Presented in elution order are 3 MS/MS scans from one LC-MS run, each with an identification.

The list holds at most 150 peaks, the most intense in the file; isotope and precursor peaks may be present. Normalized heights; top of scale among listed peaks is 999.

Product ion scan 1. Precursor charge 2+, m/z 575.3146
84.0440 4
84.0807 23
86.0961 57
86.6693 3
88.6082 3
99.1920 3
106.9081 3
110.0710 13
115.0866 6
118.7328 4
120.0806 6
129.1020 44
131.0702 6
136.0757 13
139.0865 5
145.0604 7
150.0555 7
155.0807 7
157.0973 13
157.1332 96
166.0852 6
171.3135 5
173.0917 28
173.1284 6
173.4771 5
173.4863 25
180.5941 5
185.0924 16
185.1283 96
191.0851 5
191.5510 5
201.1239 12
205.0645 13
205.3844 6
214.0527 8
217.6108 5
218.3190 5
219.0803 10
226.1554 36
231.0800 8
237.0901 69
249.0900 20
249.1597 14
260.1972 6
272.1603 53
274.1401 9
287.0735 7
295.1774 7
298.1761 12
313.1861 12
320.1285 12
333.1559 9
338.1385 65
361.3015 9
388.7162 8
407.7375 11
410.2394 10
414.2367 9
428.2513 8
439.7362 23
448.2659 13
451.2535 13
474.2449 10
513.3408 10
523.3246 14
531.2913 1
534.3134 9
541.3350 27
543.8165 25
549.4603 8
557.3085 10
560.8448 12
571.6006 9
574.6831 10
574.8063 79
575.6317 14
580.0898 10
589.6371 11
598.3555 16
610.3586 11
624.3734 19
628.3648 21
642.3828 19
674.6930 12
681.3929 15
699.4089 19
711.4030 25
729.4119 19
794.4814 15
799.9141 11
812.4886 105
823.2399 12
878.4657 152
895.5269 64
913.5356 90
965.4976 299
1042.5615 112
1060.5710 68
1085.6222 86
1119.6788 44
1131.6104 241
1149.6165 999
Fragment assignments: K-NH3 immonium (84.0807) | L/I immonium (86.0961) | internal SP-CO (157.0973) | a2 (157.1332) | y2-CH4SO (173.0917) | internal LS-CO (173.1284) | internal SP (185.0924) | b2 (185.1283) | internal LS (201.1239) | y2-H2O (219.0803) | internal PK (226.1554) | internal TM[+15.9949]-H2O (231.0800) | y2 (237.0901) | internal TM[+15.9949] (249.0900) | b5 2+ (249.1597) | b3 (272.1603) | y3-CH4SO (274.1401) | internal SPK-H2O (295.1774) | internal LSP (298.1761) | internal SPK (313.1861) | y3-H2O (320.1285) | y3 (338.1385) | y8-CH4SO 2+ (407.7375) | internal SPKT (414.2367) | internal PKTT (428.2513) | y8 2+ (439.7362) | b9-H2O 2+ (448.2659) | y9-H2O 2+ (474.2449) | internal PKTTI (541.3350) | b6 (598.3555) | internal PKTTIT (642.3828) | b7-H2O (681.3929) | b7 (699.4089) | b8-H2O (794.4814) | b8 (812.4886) | y8 (878.4657) | b9-H2O (895.5269) | b9 (913.5356) | y9 (965.4976) | b10-H2O (1042.5615) | b10 (1060.5710) | prec (1149.6165)
Hits:
1) ALSPKTTITM[+15.9949]A: confident
Organism: Homo sapiens

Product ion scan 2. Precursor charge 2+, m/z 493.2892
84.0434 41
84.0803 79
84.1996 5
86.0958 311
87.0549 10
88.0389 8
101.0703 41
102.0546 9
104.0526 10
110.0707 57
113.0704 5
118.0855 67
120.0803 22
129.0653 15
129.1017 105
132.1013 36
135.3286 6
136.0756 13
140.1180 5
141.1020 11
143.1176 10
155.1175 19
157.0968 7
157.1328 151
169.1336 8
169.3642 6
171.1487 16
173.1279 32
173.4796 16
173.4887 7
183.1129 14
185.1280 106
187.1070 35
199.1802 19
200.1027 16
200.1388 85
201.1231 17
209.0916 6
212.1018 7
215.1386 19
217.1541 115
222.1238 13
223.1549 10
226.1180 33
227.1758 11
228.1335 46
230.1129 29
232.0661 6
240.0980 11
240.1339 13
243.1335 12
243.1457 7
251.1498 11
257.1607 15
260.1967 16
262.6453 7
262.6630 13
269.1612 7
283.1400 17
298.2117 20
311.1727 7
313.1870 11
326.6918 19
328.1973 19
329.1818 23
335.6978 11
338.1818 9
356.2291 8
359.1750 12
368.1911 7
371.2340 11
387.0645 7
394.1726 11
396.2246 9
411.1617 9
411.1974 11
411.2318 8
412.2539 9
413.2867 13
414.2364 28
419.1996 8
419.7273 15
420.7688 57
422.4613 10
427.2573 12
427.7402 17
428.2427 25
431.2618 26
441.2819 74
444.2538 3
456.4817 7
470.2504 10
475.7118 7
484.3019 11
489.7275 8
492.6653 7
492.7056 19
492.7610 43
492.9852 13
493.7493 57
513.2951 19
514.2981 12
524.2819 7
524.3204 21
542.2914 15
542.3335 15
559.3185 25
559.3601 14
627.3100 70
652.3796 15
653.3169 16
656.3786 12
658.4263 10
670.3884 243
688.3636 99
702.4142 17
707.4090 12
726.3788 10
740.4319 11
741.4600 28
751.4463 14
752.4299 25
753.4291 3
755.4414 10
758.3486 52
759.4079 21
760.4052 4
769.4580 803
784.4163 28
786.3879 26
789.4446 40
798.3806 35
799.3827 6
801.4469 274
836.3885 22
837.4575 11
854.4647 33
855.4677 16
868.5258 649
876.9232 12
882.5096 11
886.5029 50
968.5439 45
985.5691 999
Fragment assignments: E-H2O immonium (84.0434) | K-NH3 immonium (84.0803) | L/I immonium (86.0958) | N immonium (87.0549) | Q immonium (101.0703) | E immonium (102.0546) | y1 (132.1013) | a2 (157.1328) | b2 (185.1280) | y2 (260.1967) | b3 (298.2117) | y3-H2O (356.2291) | y4-NH3 (414.2364) | b4 (427.2573) | b8 2+ (427.7402) | y4 (431.2618) | y5-NH3 (542.2914) | y5 (559.3185) | y6 (688.3636) | b7 (726.3788) | y7-NH3 (784.4163) | y7 (801.4469) | b8-NH3 (837.4575) | b8 (854.4647) | b8 M+1 (855.4677) | prec (985.5691)
Hits:
1) ALLEQGNKL: confident
Organism: Homo sapiens

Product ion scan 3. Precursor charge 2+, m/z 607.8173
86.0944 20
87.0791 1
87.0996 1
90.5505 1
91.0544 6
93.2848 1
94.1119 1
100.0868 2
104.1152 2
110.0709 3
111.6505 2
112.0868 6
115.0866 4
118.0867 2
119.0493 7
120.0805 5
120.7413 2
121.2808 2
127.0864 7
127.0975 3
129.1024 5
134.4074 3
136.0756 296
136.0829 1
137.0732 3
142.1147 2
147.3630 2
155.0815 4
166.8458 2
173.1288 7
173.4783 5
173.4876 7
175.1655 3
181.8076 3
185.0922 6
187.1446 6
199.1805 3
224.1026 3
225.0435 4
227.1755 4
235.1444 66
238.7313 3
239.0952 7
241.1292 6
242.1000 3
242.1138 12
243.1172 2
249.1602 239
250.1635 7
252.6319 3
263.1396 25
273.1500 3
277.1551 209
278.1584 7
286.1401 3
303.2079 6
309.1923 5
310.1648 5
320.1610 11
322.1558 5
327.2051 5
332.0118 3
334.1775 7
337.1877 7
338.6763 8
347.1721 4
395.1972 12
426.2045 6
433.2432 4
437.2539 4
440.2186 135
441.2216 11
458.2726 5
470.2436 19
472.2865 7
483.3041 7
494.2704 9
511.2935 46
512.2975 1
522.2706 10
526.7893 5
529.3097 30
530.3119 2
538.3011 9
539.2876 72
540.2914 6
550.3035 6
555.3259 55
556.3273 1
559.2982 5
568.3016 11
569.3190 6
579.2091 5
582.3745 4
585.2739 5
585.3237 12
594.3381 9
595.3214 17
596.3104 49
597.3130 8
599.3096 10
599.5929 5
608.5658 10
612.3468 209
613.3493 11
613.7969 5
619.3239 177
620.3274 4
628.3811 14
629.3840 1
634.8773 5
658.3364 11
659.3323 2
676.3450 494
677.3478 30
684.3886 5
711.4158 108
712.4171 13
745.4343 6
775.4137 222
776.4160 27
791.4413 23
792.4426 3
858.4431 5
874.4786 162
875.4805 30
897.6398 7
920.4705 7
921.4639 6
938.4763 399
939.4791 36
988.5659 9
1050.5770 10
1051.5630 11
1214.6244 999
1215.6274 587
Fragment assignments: L/I immonium (86.0944) | R-NH3 immonium (112.0868) | internal GP-CO (127.0864) | Y immonium (136.0756) | internal GP (155.0815) | internal PS (185.0922) | internal GPS-H2O (224.1026) | internal YV-CO (235.1444) | internal GPS (242.1138) | internal GPS M+1 (243.1172) | a2 (249.1602) | a2 M+1 (250.1635) | internal YV (263.1396) | b2 (277.1551) | b2 M+1 (278.1584) | y5 2+ (310.1648) | internal YVG (320.1610) | y2 (322.1558) | y6 2+ (338.6763) | internal LYVG (433.2432) | b3 (440.2186) | b3 M+1 (441.2216) | y4-CH4SO (458.2726) | a4 (511.2935) | a4 M+1 (512.2975) | y4 (522.2706) | b4 (539.2876) | b4 M+1 (540.2914) | y5-CH4SO (555.3259) | y5-CH4SO M+1 (556.3273) | b5 (596.3104) | b5 M+1 (597.3130) | y6-CH4SO (612.3468) | y6-CH4SO M+1 (613.3493) | y5 (619.3239) | y5 M+1 (620.3274) | y6-H2O (658.3364) | y6 (676.3450) | y6 M+1 (677.3478) | y7-CH4SO (711.4158) | y7-CH4SO M+1 (712.4171) | y7 (775.4137) | y7 M+1 (776.4160) | y8-CH4SO (874.4786) | y8-CH4SO M+1 (875.4805) | y8-H2O (920.4705) | y8 (938.4763) | y8 M+1 (939.4791) | y9 (1051.5630) | prec (1214.6244) | prec M+1 (1215.6274)
Hits:
1) YLYVGPSLRM[+15.9949]: confident
Organism: Homo sapiens

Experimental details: The sample originates from Homo sapiens. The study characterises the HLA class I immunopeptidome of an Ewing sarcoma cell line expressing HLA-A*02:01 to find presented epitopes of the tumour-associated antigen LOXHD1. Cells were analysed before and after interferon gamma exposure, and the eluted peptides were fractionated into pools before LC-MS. Sample details: run type: fraction series; strain: SK-N-MC expressing HLA-A*02:01; material: cells; health: Ewing sarcoma; treatment: untreated; extract: HLA class I peptides (bb7.2 immunoprecipitation); fraction: 7. The experiment did not involve protease digestion of the sample. The experiment used Orbitrap Fusion as its mass spectrometer.